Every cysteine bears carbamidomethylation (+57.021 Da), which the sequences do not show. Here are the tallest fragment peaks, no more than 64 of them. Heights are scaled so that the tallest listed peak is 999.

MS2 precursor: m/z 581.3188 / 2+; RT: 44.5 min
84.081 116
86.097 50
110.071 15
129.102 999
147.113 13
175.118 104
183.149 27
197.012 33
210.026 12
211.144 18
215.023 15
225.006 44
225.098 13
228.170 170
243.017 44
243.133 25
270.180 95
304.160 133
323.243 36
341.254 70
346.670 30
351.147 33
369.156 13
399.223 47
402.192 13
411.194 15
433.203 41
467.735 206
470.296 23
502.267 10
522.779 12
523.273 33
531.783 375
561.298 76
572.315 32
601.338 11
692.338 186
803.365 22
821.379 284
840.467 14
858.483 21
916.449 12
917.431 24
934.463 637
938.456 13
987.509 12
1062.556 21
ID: VKLEMKEER
Match confidence: 99%
Molecular formula: C49H88N14O16S; Monoisotopic mass: 1160.6223 Da; Share of listed intensity explained: 66%; Backbone bonds with an ion: 8 of 8; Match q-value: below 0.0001; Source protein: Small kinetochore-associated protein (KNSTRN, Q9Y448); Observed mass: 1160.623 Da; Order taken from the database: none
Explained peaks: 175.118 [y1]; 304.160 [y2]; 433.203 [y3]; 561.298 [y4]; 692.338 [y5]; 346.670 [y5++]; 821.379 [y6]; 411.194 [y6++]; 934.463 [y7]; 467.735 [y7++]; 1062.556 [y8]; 531.783 [y8++]; 228.170 [b2]; 341.254 [b3]; 470.296 [b4]; 601.338 [b5]; 987.509 [b8]; 803.365 [y6-H2O]; 402.192 [y6-H2O++]; 916.449 [y7-H2O]; 917.431 [y7-NH3]; 522.779 [y8-H2O++]; 523.273 [y8-NH3++]; 211.144 [b2-NH3]; 323.243 [b3-H2O]; 840.467 [b7-H2O]; 572.315 [parent-H2O++]; 243.133 [int(LE)]; 502.267 [int(KLEM)]; 84.081 [imm K-NH3]; 86.097 [imm L/I]

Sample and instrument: Species in the dataset: Homo sapiens and Mus musculus. The enzyme used for digestion was trypsin. Note that the instrument was Q Exactive.